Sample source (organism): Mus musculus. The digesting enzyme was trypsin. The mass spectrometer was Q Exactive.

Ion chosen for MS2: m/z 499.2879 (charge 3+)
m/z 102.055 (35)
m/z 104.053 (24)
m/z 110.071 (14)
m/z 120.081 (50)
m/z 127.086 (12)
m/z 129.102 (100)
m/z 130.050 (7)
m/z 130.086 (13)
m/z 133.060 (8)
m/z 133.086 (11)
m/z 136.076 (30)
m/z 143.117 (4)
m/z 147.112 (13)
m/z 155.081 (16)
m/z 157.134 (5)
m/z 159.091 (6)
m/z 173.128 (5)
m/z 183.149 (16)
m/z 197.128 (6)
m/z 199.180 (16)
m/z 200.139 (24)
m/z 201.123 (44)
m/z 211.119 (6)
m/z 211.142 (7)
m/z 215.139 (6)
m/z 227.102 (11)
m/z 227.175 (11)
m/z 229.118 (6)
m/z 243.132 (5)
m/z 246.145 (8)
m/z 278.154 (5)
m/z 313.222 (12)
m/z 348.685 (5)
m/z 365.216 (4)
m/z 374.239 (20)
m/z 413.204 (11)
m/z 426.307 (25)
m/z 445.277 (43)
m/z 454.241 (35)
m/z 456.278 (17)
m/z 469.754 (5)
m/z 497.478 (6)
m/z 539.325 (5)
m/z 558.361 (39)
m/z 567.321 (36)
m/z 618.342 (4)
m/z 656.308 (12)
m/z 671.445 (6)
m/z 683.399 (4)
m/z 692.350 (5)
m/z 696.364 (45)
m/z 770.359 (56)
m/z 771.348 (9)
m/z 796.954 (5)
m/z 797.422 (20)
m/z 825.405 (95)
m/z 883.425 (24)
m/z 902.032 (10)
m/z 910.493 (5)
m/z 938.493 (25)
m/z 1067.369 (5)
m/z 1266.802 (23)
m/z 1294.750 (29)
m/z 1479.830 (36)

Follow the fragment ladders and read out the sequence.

The precursor, m/z 499.2879 with charge state 3+, has neutral mass 1494.842 Da.

In the y series, reading runs from the C-terminus and begins at water plus a proton (19.018):
y1 133.060: +114.042 = N
y2 246.145: +113.085 = L/I
y3 374.239: +128.094 = K
y4 445.277: +71.038 = A
y5 558.361: +113.084 = L/I
y6 671.445: +113.084 = L/I
Intact peptide (MH+) less the final y ion: 824.40 = a gap, left open

Start at 1.007 (a proton) and follow the b series from the N-terminus:
b(n) 454.241: +453.234 = a gap, left open
b(n) 567.321: +113.080 = L/I
b(n) 696.364: +129.043 = E
b(n) 825.405: +129.041 = E
b(n) 938.493: +113.088 = L/I

Combined: <453.234>LEELLAKLN. These steps give only the mass of each gap. Read L as L or I.

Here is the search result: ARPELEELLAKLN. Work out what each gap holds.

453.234 = ARPE (calculated 453.234)
Calculated mass 1494.841 Da; observed 1494.842 Da.

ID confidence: confident, 99%
Peak assignments:
  133.06 y1
  246.15 y2
  374.24 y3
  445.28 y4
  558.36 y5
  671.45 y6
  454.24 b4
  567.32 b5
  696.36 b6
  348.69 b6++
  825.41 b7
  413.20 b7++
  938.49 b8
  469.75 b8++
  229.12 y2-NH3
  211.12 b2-NH3
  539.33 a5
  910.49 a8
  313.22 internal-LAK
  426.31 internal-LLAK
  102.06 immonium E